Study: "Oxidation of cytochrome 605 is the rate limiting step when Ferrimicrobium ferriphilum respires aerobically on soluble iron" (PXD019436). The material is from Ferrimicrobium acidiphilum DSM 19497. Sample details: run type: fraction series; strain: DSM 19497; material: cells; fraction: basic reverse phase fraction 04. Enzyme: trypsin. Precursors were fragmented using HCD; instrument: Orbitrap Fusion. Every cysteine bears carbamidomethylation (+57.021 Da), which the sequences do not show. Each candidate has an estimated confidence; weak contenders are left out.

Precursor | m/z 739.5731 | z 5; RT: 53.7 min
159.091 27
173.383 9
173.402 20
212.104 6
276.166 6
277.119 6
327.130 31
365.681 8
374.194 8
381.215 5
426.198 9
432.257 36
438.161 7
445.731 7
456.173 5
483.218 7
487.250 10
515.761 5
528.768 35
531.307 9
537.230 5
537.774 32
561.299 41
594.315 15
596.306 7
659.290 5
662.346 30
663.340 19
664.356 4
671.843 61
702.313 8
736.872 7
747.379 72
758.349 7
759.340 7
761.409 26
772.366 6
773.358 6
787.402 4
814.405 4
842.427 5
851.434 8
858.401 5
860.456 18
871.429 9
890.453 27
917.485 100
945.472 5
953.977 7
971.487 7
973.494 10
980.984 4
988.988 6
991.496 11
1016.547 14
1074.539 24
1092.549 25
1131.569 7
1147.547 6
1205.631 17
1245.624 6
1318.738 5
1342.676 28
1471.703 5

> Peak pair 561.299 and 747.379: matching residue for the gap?
Subtraction gives 186.080, which matches the residue mass of tryptophan (W) (186.079).

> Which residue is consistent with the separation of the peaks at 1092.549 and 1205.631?
Observed 113.082, residue mass 113.084, matched to leucine or isoleucine (L/I).

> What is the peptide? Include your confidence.
RLFNMVETTILDGTQWAVFEPNDVGLWEGVTR (prob. 99%)

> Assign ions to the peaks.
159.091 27 W immonium
173.383 9 ?
173.402 20 ?
212.104 6 PN internal
276.166 6 y2
277.119 6 FE internal
327.130 31 PND internal
365.681 8 y6-NH3 2+
374.194 8 y6 2+
381.215 5 b6 2+
426.198 9 PNDV internal
432.257 36 y4
438.161 7 ?
445.731 7 b7 2+
456.173 5 EPND internal
483.218 7 PNDVG internal
487.250 10 b8-H2O 2+
515.761 5 ?
528.768 35 ?
531.307 9 b4
537.230 5 ?
537.774 32 b9-H2O 2+
561.299 41 y5
594.315 15 b10-H2O 2+
596.306 7 PNDVGL internal
659.290 5 ?
662.346 30 b5
663.340 19 y12-NH3 2+
664.356 4 ?
671.843 61 y12 2+
702.313 8 ?
736.872 7 b13-H2O 2+
747.379 72 y6
758.349 7 ?
759.340 7 ?
761.409 26 b6
772.366 6 ?
773.358 6 ?
787.402 4 b14-H2O 2+
814.405 4 ?
842.427 5 ?
851.434 8 b15-H2O 2+
858.401 5 ?
860.456 18 y7
871.429 9 ?
890.453 27 b7
917.485 100 y8
945.472 5 ?
953.977 7 ?
971.487 7 ?
973.494 10 b8-H2O
980.984 4 ?
988.988 6 b17 2+
991.496 11 b8
1016.547 14 y9
1074.539 24 b9-H2O
1092.549 25 b9
1131.569 7 y10
1147.547 6 ?
1205.631 17 b10
1245.624 6 y11
1318.738 5 b11
1342.676 28 y12
1471.703 5 y13

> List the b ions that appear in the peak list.
b4, b5, b6, b7, b8, b9, b10, b11 and b17.